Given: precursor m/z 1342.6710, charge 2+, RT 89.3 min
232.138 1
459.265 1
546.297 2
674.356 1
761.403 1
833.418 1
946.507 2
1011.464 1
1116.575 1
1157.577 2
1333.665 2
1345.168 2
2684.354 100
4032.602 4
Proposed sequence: GLEWIAYISTQSNPISYSQSVQGR (confidence 90%)
Mods: none; Calculated monoisotopic mass: 2683.3242 Da; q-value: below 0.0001; Protein match: Ig-like domain-containing protein (A0A8C7Q2E4); Residues: 44-67; Neutral mass: 2683.327 Da
Peak labels: y2+ (232.138), y4+ (459.265), y5+ (546.297), y6+ (674.356), b7+ (833.418), b8+ (946.507), b10-H2O+ (1116.575), parent-H2O++ (1333.665)

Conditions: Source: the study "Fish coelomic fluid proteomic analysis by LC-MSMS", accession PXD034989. The proteins underwent trypsin digestion. Instrument | timsTOF Pro.